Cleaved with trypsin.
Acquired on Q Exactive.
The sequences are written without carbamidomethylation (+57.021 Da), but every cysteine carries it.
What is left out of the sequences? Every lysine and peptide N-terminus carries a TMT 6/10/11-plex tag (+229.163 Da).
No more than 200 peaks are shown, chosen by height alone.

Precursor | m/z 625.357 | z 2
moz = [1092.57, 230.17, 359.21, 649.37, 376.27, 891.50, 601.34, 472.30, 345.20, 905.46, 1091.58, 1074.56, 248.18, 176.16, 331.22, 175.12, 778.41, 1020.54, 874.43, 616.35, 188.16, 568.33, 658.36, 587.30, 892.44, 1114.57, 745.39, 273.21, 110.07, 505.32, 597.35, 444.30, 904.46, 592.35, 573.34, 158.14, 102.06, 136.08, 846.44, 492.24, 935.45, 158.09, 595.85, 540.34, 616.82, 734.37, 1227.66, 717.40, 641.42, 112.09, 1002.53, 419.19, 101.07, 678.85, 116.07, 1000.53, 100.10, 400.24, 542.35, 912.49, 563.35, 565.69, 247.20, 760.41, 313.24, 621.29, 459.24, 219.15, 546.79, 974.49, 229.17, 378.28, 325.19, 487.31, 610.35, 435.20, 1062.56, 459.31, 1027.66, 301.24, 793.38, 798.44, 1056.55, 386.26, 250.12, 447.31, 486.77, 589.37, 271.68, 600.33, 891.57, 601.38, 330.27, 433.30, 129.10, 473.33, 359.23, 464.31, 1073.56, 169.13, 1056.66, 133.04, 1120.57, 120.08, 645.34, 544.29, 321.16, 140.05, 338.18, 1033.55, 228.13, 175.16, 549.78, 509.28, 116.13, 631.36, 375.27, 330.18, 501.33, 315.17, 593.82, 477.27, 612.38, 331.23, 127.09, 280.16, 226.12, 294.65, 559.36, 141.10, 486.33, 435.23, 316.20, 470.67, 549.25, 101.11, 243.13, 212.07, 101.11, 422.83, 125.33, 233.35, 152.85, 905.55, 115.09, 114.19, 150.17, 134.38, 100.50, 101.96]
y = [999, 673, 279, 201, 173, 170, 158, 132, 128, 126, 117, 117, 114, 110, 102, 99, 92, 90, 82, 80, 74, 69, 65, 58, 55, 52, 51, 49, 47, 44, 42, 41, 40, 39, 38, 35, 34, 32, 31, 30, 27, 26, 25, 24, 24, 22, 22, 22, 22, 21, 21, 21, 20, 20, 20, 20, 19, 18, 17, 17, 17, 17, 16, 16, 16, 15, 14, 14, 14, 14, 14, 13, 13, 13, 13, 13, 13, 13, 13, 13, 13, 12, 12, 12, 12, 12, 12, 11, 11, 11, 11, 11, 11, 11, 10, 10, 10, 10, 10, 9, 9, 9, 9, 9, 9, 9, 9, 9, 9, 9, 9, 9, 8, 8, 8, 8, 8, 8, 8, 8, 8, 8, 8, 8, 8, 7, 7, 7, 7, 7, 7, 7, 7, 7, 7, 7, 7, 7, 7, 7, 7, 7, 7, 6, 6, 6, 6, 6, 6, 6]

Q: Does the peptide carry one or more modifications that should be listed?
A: No, there is none to report.

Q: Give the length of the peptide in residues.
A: Residue count: 7.

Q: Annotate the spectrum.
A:
* 230.17 = tag ion
* 359.21 = b1
* 649.37 = y4
* 376.27 = y1
* 891.50 = y6
* 601.34 = b3
* 472.30 = b2
* 331.22 = a1
* 778.41 = y5
* 874.43 = b6
* 616.35 = p-H2O²⁺
* 658.36 = b4
* 745.39 = b5
* 505.32 = y2
* 444.30 = a2
* 592.35 = y3
* 573.34 = a3
* 102.06 = E immonium
* 846.44 = a6
* 717.40 = a5
* 760.41 = y5-H2O
* 325.19 = y4²⁺
* 487.31 = y2-H2O
* 631.36 = y4-H2O

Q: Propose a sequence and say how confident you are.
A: {"ELEGSEK": "confident, 99%"}

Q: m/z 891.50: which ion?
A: m/z 891.50, ion y6, the last 6 residues (LEGSEK), charge 1+.

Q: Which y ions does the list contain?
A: y1, y2, y3, y4, y5 and y6.

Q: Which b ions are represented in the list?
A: b1, b2, b3, b4, b5 and b6.

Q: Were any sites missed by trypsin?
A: None were missed.